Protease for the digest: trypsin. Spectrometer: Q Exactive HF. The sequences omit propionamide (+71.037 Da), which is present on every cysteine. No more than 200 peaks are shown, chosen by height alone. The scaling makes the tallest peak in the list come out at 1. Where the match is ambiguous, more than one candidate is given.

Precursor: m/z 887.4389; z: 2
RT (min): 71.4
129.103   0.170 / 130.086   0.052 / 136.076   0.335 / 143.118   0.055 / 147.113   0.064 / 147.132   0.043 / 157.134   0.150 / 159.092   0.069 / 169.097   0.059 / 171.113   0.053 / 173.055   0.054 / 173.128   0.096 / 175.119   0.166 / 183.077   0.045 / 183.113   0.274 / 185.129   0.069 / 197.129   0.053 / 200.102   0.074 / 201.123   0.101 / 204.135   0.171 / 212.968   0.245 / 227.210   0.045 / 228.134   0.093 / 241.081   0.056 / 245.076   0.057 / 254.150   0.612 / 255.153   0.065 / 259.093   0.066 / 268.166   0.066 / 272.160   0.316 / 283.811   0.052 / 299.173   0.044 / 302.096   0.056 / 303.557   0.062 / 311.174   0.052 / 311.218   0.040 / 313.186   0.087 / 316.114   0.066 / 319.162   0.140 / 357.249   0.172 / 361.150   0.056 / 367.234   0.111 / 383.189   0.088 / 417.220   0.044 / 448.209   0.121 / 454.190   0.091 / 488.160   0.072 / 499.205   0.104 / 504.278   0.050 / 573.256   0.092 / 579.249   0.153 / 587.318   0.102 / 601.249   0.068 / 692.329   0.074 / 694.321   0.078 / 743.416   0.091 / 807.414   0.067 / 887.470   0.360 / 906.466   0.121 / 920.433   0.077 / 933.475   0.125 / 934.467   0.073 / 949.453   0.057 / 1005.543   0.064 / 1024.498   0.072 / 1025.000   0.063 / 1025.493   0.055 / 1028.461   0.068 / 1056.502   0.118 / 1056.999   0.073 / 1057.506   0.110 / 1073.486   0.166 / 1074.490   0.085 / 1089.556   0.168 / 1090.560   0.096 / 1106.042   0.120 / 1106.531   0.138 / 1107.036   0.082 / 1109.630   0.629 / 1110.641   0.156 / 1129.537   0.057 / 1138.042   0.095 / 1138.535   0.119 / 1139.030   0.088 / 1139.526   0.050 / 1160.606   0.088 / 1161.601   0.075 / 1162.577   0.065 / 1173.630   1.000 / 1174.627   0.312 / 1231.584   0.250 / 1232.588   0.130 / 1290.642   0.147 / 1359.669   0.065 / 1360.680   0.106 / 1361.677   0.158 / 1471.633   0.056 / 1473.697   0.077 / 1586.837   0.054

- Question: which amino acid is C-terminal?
  Arginine, written R.

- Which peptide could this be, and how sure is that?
  GDEEGIPAVVIDM(+15.99)SGLR
Estimated confidence: 0.99
Not ruled out: none in contention

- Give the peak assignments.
  173.055 b2 | 175.119 y1 | 302.096 b3 | 488.160 b5 | 573.256 a6 | 587.318 y11²⁺ | 601.249 b6 | 694.321 y6 | 807.414 y7 | 906.466 y8 | 949.453 b10-H2O | 1005.543 y9 | 1109.630 y11-CH4SO | 1110.641 y11-CH4SO isotope | 1173.630 y11 | 1174.627 y11 isotope
Likely co-fragmented peptide: VAGALAEAGVGLEEITDR [z=2] - 171.113 b2 | 228.134 b3 | 299.173 b4 | 504.278 y4 | 1359.669 y13